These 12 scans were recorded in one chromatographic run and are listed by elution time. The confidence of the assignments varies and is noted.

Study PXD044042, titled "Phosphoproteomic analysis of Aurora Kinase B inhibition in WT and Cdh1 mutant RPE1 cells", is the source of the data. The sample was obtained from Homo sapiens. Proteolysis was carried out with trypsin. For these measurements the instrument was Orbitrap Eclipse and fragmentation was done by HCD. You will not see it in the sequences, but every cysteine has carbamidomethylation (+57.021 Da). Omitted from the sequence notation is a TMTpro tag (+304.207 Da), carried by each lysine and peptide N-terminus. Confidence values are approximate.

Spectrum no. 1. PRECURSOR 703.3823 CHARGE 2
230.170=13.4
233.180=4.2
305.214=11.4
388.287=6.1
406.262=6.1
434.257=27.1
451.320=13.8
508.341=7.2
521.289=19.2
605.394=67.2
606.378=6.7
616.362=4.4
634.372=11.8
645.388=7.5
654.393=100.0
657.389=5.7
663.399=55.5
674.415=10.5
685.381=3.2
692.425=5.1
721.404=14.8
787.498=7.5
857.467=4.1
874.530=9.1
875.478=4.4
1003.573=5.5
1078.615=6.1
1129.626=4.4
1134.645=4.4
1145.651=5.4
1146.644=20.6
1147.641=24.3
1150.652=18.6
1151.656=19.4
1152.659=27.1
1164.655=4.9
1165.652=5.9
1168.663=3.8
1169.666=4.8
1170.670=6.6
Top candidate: ESLS(+79.97)PGK, probability 0.99
Formula: C46[13C]14H103N10[15N]4O21P
Calculated mass: 1404.7511 Da
Protein: Nexilin (NEXN, Q0ZGT2)
Taxon: Homo sapiens
Residues whose order the peaks leave open: none
Fragment ions:
230.170=13.4 <none>
233.180=4.2 <none>
305.214=11.4 <tag ion>
388.287=6.1 <none>
406.262=6.1 <a1>
434.257=27.1 <b1>
451.320=13.8 <y1>
508.341=7.2 <y2>
521.289=19.2 <b2>
605.394=67.2 <y3>
606.378=6.7 <a3>
616.362=4.4 <b3-H2O>
634.372=11.8 <b3>
645.388=7.5 <none>
654.393=100.0 <prec-H3PO4(2+)>
657.389=5.7 <none>
663.399=55.5 <none>
674.415=10.5 <y4-H3PO4>
685.381=3.2 <none>
692.425=5.1 <none>
721.404=14.8 <none>
787.498=7.5 <y5-H3PO4>
857.467=4.1 <b6-H3PO4>
874.530=9.1 <y6-H3PO4>
875.478=4.4 <none>
1003.573=5.5 <none>
1078.615=6.1 <none>
1129.626=4.4 <none>
1134.645=4.4 <none>
1145.651=5.4 <none>
1146.644=20.6 <none>
1147.641=24.3 <none>
1150.652=18.6 <none>
1151.656=19.4 <none>
1152.659=27.1 <none>
1164.655=4.9 <none>
1165.652=5.9 <none>
1168.663=3.8 <none>
1169.666=4.8 <none>
1170.670=6.6 <none>

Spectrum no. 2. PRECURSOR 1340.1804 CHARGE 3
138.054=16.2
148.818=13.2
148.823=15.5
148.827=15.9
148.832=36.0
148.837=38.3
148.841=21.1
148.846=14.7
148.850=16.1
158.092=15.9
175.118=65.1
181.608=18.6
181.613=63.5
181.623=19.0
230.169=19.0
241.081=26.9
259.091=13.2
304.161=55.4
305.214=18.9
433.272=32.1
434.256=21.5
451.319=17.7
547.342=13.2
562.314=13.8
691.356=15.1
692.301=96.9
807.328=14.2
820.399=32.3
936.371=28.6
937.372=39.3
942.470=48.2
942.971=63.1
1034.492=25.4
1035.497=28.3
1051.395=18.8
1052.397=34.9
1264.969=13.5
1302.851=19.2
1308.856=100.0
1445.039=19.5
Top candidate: QEEEVDY(+79.97)ESEEEEEREGEENDDEDMQEER, probability 0.60; or QEEEVDYES(+79.97)EEEEEREGEENDDEDMQEER, probability 0.30
These differ only in where the modification sits.
Protein: DNA-directed RNA polymerase I subunit RPA1 (POLR1A, O95602)
Taxon: Homo sapiens
Fragment ions (first sequence):
138.054=16.2 <none>
148.818=13.2 <none>
148.823=15.5 <none>
148.827=15.9 <none>
148.832=36.0 <none>
148.837=38.3 <none>
148.841=21.1 <none>
148.846=14.7 <none>
148.850=16.1 <none>
158.092=15.9 <y1-NH3>
175.118=65.1 <y1>
181.608=18.6 <none>
181.613=63.5 <none>
181.623=19.0 <none>
230.169=19.0 <none>
241.081=26.9 <none>
259.091=13.2 <none>
304.161=55.4 <y2>
305.214=18.9 <tag ion>
433.272=32.1 <b1>
434.256=21.5 <none>
451.319=17.7 <none>
547.342=13.2 <none>
562.314=13.8 <b2>
691.356=15.1 <b3>
692.301=96.9 <y5>
807.328=14.2 <y6>
820.399=32.3 <b4>
936.371=28.6 <y7>
937.372=39.3 <none>
942.470=48.2 <none>
942.971=63.1 <none>
1034.492=25.4 <b6>
1035.497=28.3 <b6 isotope>
1051.395=18.8 <y8>
1052.397=34.9 <none>
1264.969=13.5 <none>
1302.851=19.2 <none>
1308.856=100.0 <none>
1445.039=19.5 <none>

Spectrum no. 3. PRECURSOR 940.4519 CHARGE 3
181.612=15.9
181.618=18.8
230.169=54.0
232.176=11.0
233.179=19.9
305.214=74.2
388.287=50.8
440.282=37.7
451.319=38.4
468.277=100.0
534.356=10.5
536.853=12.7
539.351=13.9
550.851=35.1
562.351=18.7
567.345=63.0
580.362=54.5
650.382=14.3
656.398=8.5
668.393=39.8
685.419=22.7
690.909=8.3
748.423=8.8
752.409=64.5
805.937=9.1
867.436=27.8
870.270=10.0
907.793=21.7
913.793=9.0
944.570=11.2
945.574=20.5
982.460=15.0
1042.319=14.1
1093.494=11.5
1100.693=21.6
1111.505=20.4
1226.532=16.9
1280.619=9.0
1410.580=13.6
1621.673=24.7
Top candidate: YVTKPNS(+79.97)DDEDDGDEK, probability 0.99
Formula: C98[13C]21H187N22[15N]6O47P
Calculated mass: 2818.3368 Da
Protein: Ubiquitin carboxyl-terminal hydrolase 11 (USP11, P51784)
Taxon: Homo sapiens
Residues whose order the peaks leave open: P5-N6, S7-D8, G13-D14
Fragment ions:
181.612=15.9 <none>
181.618=18.8 <none>
230.169=54.0 <none>
232.176=11.0 <none>
233.179=19.9 <none>
305.214=74.2 <tag ion>
388.287=50.8 <none>
440.282=37.7 <a1>
451.319=38.4 <y1>
468.277=100.0 <b1>
534.356=10.5 <TK internal>
536.853=12.7 <none>
539.351=13.9 <a2>
550.851=35.1 <b4(2+)>
562.351=18.7 <y2-H2O>
567.345=63.0 <b2>
580.362=54.5 <y2>
650.382=14.3 <b3-H2O>
656.398=8.5 <b6(2+)>
668.393=39.8 <b3>
685.419=22.7 <none>
690.909=8.3 <b7-H3PO4(2+)>
748.423=8.8 <b8-H3PO4(2+)>
752.409=64.5 <y4>
805.937=9.1 <b9-H3PO4(2+)>
867.436=27.8 <y5>
870.270=10.0 <none>
907.793=21.7 <prec-H3PO4(3+)>
913.793=9.0 <none>
944.570=11.2 <none>
945.574=20.5 <none>
982.460=15.0 <y6>
1042.319=14.1 <none>
1093.494=11.5 <y7-H2O>
1100.693=21.6 <b4>
1111.505=20.4 <y7>
1226.532=16.9 <y8>
1280.619=9.0 <none>
1410.580=13.6 <y10-H3PO4>
1621.673=24.7 <y12-H3PO4>

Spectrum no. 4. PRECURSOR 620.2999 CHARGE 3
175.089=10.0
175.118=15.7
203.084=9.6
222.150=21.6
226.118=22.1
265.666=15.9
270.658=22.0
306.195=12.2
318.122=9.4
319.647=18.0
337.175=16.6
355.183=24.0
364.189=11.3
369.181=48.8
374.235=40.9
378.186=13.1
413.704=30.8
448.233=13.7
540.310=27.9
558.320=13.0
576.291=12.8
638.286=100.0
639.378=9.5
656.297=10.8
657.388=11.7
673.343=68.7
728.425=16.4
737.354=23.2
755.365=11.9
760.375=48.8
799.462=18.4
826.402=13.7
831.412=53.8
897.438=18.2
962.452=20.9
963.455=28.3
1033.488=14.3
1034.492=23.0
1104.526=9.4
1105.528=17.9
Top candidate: S(+79.97)PSVAAMASPQLCR, probability 0.99
Formula: C68[13C]7H129N20[15N]2O26PS2
Calculated mass: 1857.8803 Da
Protein: Isoform 2 of 3-mercaptopyruvate sulfurtransferase (MPST, P25325-2)
Taxon: Homo sapiens
Residues whose order the peaks leave open: S1-S3, L12-C13
Fragment ions:
175.089=10.0 <AM-CO internal>
175.118=15.7 <y1>
203.084=9.6 <AM internal>
222.150=21.6 <none>
226.118=22.1 <PQ internal>
265.666=15.9 <none>
270.658=22.0 <none>
306.195=12.2 <none>
318.122=9.4 <y2-NH3>
319.647=18.0 <none>
337.175=16.6 <y5(2+)>
355.183=24.0 <none>
364.189=11.3 <none>
369.181=48.8 <none>
374.235=40.9 <none>
378.186=13.1 <none>
413.704=30.8 <none>
448.233=13.7 <y3>
540.310=27.9 <none>
558.320=13.0 <b3-H3PO4>
576.291=12.8 <y4>
638.286=100.0 <b3-H2O>
639.378=9.5 <none>
656.297=10.8 <b3>
657.388=11.7 <b4-H3PO4>
673.343=68.7 <y5>
728.425=16.4 <b5-H3PO4>
737.354=23.2 <b4-H2O>
755.365=11.9 <b4>
760.375=48.8 <y6>
799.462=18.4 <b6-H3PO4>
826.402=13.7 <b5>
831.412=53.8 <y7>
897.438=18.2 <b6>
962.452=20.9 <y8>
963.455=28.3 <none>
1033.488=14.3 <y9>
1034.492=23.0 <none>
1104.526=9.4 <y10>
1105.528=17.9 <none>

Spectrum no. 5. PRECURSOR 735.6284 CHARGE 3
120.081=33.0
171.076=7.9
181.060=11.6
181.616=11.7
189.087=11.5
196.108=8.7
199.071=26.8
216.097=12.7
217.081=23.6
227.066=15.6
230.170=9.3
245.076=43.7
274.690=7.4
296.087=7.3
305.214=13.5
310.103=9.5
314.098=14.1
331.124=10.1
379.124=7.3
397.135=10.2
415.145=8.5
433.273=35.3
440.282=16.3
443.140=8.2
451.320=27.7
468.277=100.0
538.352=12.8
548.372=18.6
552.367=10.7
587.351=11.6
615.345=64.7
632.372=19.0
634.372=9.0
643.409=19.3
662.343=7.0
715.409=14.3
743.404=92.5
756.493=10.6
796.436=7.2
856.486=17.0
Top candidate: YFQIS(+79.97)QDEDESESED, probability 0.35; or YFQISQDEDES(+79.97)ESED, probability 0.30; or YFQISQDEDESES(+79.97)ED, probability 0.25
These differ only in where the modification sits.
Protein: Ribosomal protein eL22-like (RPL22L1, Q6P5R6)
Taxon: Homo sapiens
Fragment ions (first sequence):
120.081=33.0 <F immonium>
171.076=7.9 <none>
181.060=11.6 <none>
181.616=11.7 <none>
189.087=11.5 <ES-CO internal>
196.108=8.7 <none>
199.071=26.8 <ES-H2O internal>
216.097=12.7 <none>
217.081=23.6 <ES internal>
227.066=15.6 <none>
230.170=9.3 <none>
245.076=43.7 <y2-H2O>
274.690=7.4 <none>
296.087=7.3 <none>
305.214=13.5 <tag ion>
310.103=9.5 <none>
314.098=14.1 <none>
331.124=10.1 <none>
379.124=7.3 <none>
397.135=10.2 <none>
415.145=8.5 <none>
433.273=35.3 <none>
440.282=16.3 <a1>
443.140=8.2 <none>
451.320=27.7 <none>
468.277=100.0 <b1>
538.352=12.8 <none>
548.372=18.6 <none>
552.367=10.7 <none>
587.351=11.6 <a2>
615.345=64.7 <b2>
632.372=19.0 <none>
634.372=9.0 <none>
643.409=19.3 <none>
662.343=7.0 <none>
715.409=14.3 <a3>
743.404=92.5 <b3>
756.493=10.6 <none>
796.436=7.2 <none>
856.486=17.0 <b4>

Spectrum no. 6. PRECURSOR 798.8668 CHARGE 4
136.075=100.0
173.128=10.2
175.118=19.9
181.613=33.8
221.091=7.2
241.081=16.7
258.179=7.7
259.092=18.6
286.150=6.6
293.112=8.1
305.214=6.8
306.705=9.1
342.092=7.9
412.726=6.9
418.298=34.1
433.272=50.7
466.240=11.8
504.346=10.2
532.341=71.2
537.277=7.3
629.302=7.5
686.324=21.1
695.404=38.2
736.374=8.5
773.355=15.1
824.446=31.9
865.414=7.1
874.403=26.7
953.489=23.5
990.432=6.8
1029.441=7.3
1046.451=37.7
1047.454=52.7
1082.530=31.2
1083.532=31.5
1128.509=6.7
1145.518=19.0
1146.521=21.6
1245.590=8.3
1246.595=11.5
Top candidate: QVYEEEYGSSLEDDVVGDTSGYYQR, probability 0.99
Formula: C132[13C]7H203N31[15N]2O53
Calculated mass: 3191.4380 Da
Protein: Annexin A5 (ANXA5, P08758)
Taxon: Homo sapiens
Residues whose order the peaks leave open: G8-V15, G17-D18, Y23-Q24
Fragment ions:
136.075=100.0 <Y immonium>
173.128=10.2 <none>
175.118=19.9 <y1>
181.613=33.8 <none>
221.091=7.2 <YG internal>
241.081=16.7 <EE-H2O internal>
258.179=7.7 <none>
259.092=18.6 <EE internal>
286.150=6.6 <y2-NH3>
293.112=8.1 <YE internal>
305.214=6.8 <tag ion>
306.705=9.1 <none>
342.092=7.9 <none>
412.726=6.9 <none>
418.298=34.1 <none>
433.272=50.7 <b1>
466.240=11.8 <y3>
504.346=10.2 <a2>
532.341=71.2 <b2>
537.277=7.3 <none>
629.302=7.5 <y4>
686.324=21.1 <y5>
695.404=38.2 <b3>
736.374=8.5 <none>
773.355=15.1 <y6>
824.446=31.9 <b4>
865.414=7.1 <none>
874.403=26.7 <y7>
953.489=23.5 <b5>
990.432=6.8 <none>
1029.441=7.3 <none>
1046.451=37.7 <y9>
1047.454=52.7 <y19-NH3(2+)>
1082.530=31.2 <b6>
1083.532=31.5 <b6 isotope>
1128.509=6.7 <none>
1145.518=19.0 <y10>
1146.521=21.6 <y10 isotope>
1245.590=8.3 <b7>
1246.595=11.5 <b7 isotope>

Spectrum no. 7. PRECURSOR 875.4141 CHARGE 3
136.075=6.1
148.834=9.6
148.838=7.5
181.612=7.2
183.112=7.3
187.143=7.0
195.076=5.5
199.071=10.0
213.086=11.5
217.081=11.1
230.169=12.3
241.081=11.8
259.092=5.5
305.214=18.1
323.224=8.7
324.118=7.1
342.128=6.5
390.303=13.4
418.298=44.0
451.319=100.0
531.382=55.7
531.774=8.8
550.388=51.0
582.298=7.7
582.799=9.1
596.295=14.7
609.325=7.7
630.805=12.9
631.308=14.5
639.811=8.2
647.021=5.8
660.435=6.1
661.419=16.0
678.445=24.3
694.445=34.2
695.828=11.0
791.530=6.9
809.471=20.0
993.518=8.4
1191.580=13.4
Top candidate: IIYDS(+79.97)DS(+79.97)ESEETLQVK, probability 0.35; or IIYDS(+79.97)DSES(+79.97)EETLQVK, probability 0.30; or IIYDS(+79.97)DSESEET(+79.97)LQVK, probability 0.15; or IIYDSDS(+79.97)ES(+79.97)EETLQVK, probability 0.10
These differ only in where the modification sits.
Protein: Replication factor C subunit 1 (RFC1, P35251)
Taxon: Homo sapiens
Fragment ions (first sequence):
136.075=6.1 <Y immonium>
148.834=9.6 <none>
148.838=7.5 <none>
181.612=7.2 <none>
183.112=7.3 <none>
187.143=7.0 <none>
195.076=5.5 <none>
199.071=10.0 <ES-H2O internal>
213.086=11.5 <none>
217.081=11.1 <ES internal>
230.169=12.3 <none>
241.081=11.8 <EE-H2O internal>
259.092=5.5 <EE internal>
305.214=18.1 <tag ion>
323.224=8.7 <none>
324.118=7.1 <none>
342.128=6.5 <none>
390.303=13.4 <a1>
418.298=44.0 <b1>
451.319=100.0 <y1>
531.382=55.7 <b2>
531.774=8.8 <none>
550.388=51.0 <y2>
582.298=7.7 <none>
582.799=9.1 <none>
596.295=14.7 <none>
609.325=7.7 <none>
630.805=12.9 <none>
631.308=14.5 <none>
639.811=8.2 <none>
647.021=5.8 <none>
660.435=6.1 <y3-H2O>
661.419=16.0 <y3-NH3>
678.445=24.3 <y3>
694.445=34.2 <b3>
695.828=11.0 <none>
791.530=6.9 <y4>
809.471=20.0 <b4>
993.518=8.4 <b6-H3PO4>
1191.580=13.4 <none>

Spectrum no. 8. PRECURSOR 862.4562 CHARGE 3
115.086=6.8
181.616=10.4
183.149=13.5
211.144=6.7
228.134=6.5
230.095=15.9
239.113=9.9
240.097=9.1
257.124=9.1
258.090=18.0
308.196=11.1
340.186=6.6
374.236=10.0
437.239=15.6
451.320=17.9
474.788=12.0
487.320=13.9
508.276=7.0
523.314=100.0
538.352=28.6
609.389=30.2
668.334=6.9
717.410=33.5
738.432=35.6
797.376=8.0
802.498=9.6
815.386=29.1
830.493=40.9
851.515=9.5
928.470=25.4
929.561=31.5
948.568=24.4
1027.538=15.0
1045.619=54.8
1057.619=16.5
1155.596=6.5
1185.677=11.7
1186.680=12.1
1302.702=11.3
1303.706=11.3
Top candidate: S(+79.97)LTELVQQPCPPIEASK, probability 0.99
Formula: C98[13C]14H188N23[15N]4O37PS
Calculated mass: 2584.3469 Da
Protein: Homeobox protein cut-like 1 (CUX1, P39880)
Taxon: Homo sapiens
Residues whose order the peaks leave open: S1-E4, P9-C10
Fragment ions:
115.086=6.8 <none>
181.616=10.4 <none>
183.149=13.5 <PI-CO internal>
211.144=6.7 <PI internal>
228.134=6.5 <VQ internal>
230.095=15.9 <PC-CO internal>
239.113=9.9 <none>
240.097=9.1 <none>
257.124=9.1 <QQ internal>
258.090=18.0 <PC internal>
308.196=11.1 <PPI internal>
340.186=6.6 <PIE internal>
374.236=10.0 <none>
437.239=15.6 <PPIE internal>
451.320=17.9 <y1>
474.788=12.0 <y6(2+)>
487.320=13.9 <b2-H3PO4>
508.276=7.0 <PPIEA internal>
523.314=100.0 <y7(2+)>
538.352=28.6 <y2>
609.389=30.2 <y3>
668.334=6.9 <b3-H2O>
717.410=33.5 <b4-H3PO4>
738.432=35.6 <y4>
797.376=8.0 <b4-H2O>
802.498=9.6 <none>
815.386=29.1 <b4>
830.493=40.9 <b5-H3PO4>
851.515=9.5 <y5>
928.470=25.4 <b5>
929.561=31.5 <b6-H3PO4>
948.568=24.4 <y6>
1027.538=15.0 <b6>
1045.619=54.8 <y7>
1057.619=16.5 <b7-H3PO4>
1155.596=6.5 <b7>
1185.677=11.7 <b8-H3PO4>
1186.680=12.1 <b8-H3PO4 isotope>
1302.702=11.3 <y9>
1303.706=11.3 <y9 isotope>

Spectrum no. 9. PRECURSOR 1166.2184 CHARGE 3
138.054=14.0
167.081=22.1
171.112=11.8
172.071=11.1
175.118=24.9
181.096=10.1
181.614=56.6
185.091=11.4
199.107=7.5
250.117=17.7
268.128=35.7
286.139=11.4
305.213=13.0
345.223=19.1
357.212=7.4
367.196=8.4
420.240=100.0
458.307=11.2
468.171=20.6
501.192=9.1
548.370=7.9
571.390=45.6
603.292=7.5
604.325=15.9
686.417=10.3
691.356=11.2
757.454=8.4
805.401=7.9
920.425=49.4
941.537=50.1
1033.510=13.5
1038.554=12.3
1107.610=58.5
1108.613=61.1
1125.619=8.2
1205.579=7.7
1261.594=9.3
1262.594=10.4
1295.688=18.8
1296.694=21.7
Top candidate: DPSSNDINGGMEPTPSTVSTPS(+79.97)PSADLLGLR, probability 0.95
Formula: C137[13C]7H236N37[15N]2O57PS
Calculated mass: 3495.6401 Da
Protein: AP-2 complex subunit alpha-1 (AP2A1, O95782)
Taxon: Homo sapiens
Residues whose order the peaks leave open: P2-S3, N8-G10, M11-T20, P21-S22, P23-S24, G29-L30
Fragment ions:
138.054=14.0 <none>
167.081=22.1 <PS-H2O internal>
171.112=11.8 <LG internal>
172.071=11.1 <NG internal>
175.118=24.9 <y1>
181.096=10.1 <PT-H2O internal>
181.614=56.6 <none>
185.091=11.4 <PS internal>
199.107=7.5 <PT internal>
250.117=17.7 <none>
268.128=35.7 <TPS-H2O internal>
286.139=11.4 <TPS internal>
305.213=13.0 <tag ion>
345.223=19.1 <y3>
357.212=7.4 <none>
367.196=8.4 <none>
420.240=100.0 <b1>
458.307=11.2 <y4>
468.171=20.6 <none>
501.192=9.1 <PSSND internal>
548.370=7.9 <none>
571.390=45.6 <y5>
603.292=7.5 <y11(2+)>
604.325=15.9 <b3>
686.417=10.3 <y6>
691.356=11.2 <b4>
757.454=8.4 <y7>
805.401=7.9 <b5>
920.425=49.4 <b6>
941.537=50.1 <y9>
1033.510=13.5 <b7>
1038.554=12.3 <none>
1107.610=58.5 <y11-H3PO4>
1108.613=61.1 <y11-H3PO4 isotope>
1125.619=8.2 <none>
1205.579=7.7 <y11>
1261.594=9.3 <b10>
1262.594=10.4 <b10 isotope>
1295.688=18.8 <y13-H3PO4>
1296.694=21.7 <y13-H3PO4 isotope>

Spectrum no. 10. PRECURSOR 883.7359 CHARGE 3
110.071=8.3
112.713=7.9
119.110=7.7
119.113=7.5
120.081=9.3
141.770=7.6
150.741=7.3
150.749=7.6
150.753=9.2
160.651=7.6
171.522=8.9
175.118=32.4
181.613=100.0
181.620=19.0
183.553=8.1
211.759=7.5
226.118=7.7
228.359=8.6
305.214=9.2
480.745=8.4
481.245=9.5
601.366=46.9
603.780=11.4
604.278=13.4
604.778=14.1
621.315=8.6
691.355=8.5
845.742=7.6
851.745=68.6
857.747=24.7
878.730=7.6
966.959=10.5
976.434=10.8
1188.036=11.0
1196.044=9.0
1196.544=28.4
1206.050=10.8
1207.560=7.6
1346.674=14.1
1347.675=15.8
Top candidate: SNDRNS(+79.97)MDIQCEVDALLER, probability 0.85
Formula: C97[13C]7H175N30[15N]2O42PS2
Calculated mass: 2648.1896 Da
Protein: Kinesin-like protein KIF23 (KIF23, Q02241)
Taxon: Homo sapiens
Residues whose order the peaks leave open: S1-D3, R4-D14, A15-E18
Fragment ions:
110.071=8.3 <none>
112.713=7.9 <none>
119.110=7.7 <none>
119.113=7.5 <none>
120.081=9.3 <none>
141.770=7.6 <none>
150.741=7.3 <none>
150.749=7.6 <none>
150.753=9.2 <none>
160.651=7.6 <none>
171.522=8.9 <none>
175.118=32.4 <y1>
181.613=100.0 <none>
181.620=19.0 <none>
183.553=8.1 <none>
211.759=7.5 <none>
226.118=7.7 <none>
228.359=8.6 <none>
305.214=9.2 <tag ion>
480.745=8.4 <b6-H3PO4(2+)>
481.245=9.5 <b6-H3PO4(2+) isotope>
601.366=46.9 <y5>
603.780=11.4 <b8-H3PO4(2+)>
604.278=13.4 <b3-NH3>
604.778=14.1 <none>
621.315=8.6 <b3>
691.355=8.5 <none>
845.742=7.6 <none>
851.745=68.6 <none>
857.747=24.7 <none>
878.730=7.6 <none>
966.959=10.5 <none>
976.434=10.8 <none>
1188.036=11.0 <none>
1196.044=9.0 <none>
1196.544=28.4 <none>
1206.050=10.8 <none>
1207.560=7.6 <none>
1346.674=14.1 <none>
1347.675=15.8 <none>

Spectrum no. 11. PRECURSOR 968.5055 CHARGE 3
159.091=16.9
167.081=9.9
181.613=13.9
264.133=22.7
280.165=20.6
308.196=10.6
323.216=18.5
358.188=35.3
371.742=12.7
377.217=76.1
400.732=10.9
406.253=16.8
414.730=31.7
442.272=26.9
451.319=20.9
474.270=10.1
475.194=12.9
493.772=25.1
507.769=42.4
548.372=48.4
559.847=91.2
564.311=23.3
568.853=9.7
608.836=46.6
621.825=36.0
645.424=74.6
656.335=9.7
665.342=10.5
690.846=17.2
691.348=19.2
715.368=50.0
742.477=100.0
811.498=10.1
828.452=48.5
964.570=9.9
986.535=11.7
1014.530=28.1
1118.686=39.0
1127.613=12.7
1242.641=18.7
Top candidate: HGTDLWLDSCVVPPLS(+79.97)PPPK, probability 0.99
Formula: C117[13C]14H206N27[15N]4O38PS
Calculated mass: 2902.4949 Da
Protein: ADP-ribosylation factor GTPase-activating protein 3 (ARFGAP3, Q9NP61)
Taxon: Homo sapiens
Residues whose order the peaks leave open: G2-D4, C10-V12, P13-S16
Fragment ions:
159.091=16.9 <W immonium>
167.081=9.9 <none>
181.613=13.9 <none>
264.133=22.7 <none>
280.165=20.6 <none>
308.196=10.6 <PPL internal>
323.216=18.5 <y3(2+)>
358.188=35.3 <b4(2+)>
371.742=12.7 <y4(2+)>
377.217=76.1 <none>
400.732=10.9 <none>
406.253=16.8 <y5-H3PO4(2+)>
414.730=31.7 <b5(2+)>
442.272=26.9 <b1>
451.319=20.9 <y1>
474.270=10.1 <none>
475.194=12.9 <PPLS(+79.97) internal>
493.772=25.1 <none>
507.769=42.4 <b6(2+)>
548.372=48.4 <y2>
559.847=91.2 <y8-H3PO4(2+)>
564.311=23.3 <b7(2+)>
568.853=9.7 <none>
608.836=46.6 <y8(2+)>
621.825=36.0 <b8(2+)>
645.424=74.6 <y3>
656.335=9.7 <b9-H2O(2+)>
665.342=10.5 <b9(2+)>
690.846=17.2 <none>
691.348=19.2 <none>
715.368=50.0 <b4>
742.477=100.0 <y4>
811.498=10.1 <y5-H3PO4>
828.452=48.5 <b5>
964.570=9.9 <none>
986.535=11.7 <a6>
1014.530=28.1 <b6>
1118.686=39.0 <y8-H3PO4>
1127.613=12.7 <b7>
1242.641=18.7 <b8>

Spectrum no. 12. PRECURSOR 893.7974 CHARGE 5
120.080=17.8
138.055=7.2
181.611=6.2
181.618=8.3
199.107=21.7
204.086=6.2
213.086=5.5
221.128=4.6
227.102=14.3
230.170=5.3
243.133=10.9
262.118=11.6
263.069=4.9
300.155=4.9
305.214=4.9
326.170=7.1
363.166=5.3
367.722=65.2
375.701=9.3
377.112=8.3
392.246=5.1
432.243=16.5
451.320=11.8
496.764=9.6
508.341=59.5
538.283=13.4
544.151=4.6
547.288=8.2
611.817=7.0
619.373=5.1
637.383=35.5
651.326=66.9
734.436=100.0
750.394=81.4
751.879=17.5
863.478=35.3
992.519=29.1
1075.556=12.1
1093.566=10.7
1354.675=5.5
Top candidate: SSGDVLETFNFLENADDS(+79.97)DEDEENDM(+15.99)IEGIPEGK, probability 0.85
Formula: C172[13C]14H285N40[15N]4O78PS
Calculated mass: 4463.9497 Da
Protein: Striatin-3 (STRN3, Q13033)
Taxon: Homo sapiens
Residues whose order the peaks leave open: S2-D4, F9-N10, F11-I30
Fragment ions:
120.080=17.8 <F immonium>
138.055=7.2 <none>
181.611=6.2 <none>
181.618=8.3 <none>
199.107=21.7 <PE-CO internal>
204.086=6.2 <none>
213.086=5.5 <none>
221.128=4.6 <none>
227.102=14.3 <PE internal>
230.170=5.3 <none>
243.133=10.9 <LE internal>
262.118=11.6 <FN internal>
263.069=4.9 <DM(+15.99) internal>
300.155=4.9 <IEG internal>
305.214=4.9 <tag ion>
326.170=7.1 <none>
363.166=5.3 <TFN internal>
367.722=65.2 <y4(2+)>
375.701=9.3 <none>
377.112=8.3 <NDM(+15.99) internal>
392.246=5.1 <b1>
432.243=16.5 <none>
451.320=11.8 <y1>
496.764=9.6 <none>
508.341=59.5 <y2>
538.283=13.4 <none>
544.151=4.6 <none>
547.288=8.2 <none>
611.817=7.0 <none>
619.373=5.1 <y3-H2O>
637.383=35.5 <y3>
651.326=66.9 <b4>
734.436=100.0 <y4>
750.394=81.4 <b5>
751.879=17.5 <none>
863.478=35.3 <b6>
992.519=29.1 <b7>
1075.556=12.1 <b8-H2O>
1093.566=10.7 <b8>
1354.675=5.5 <b10>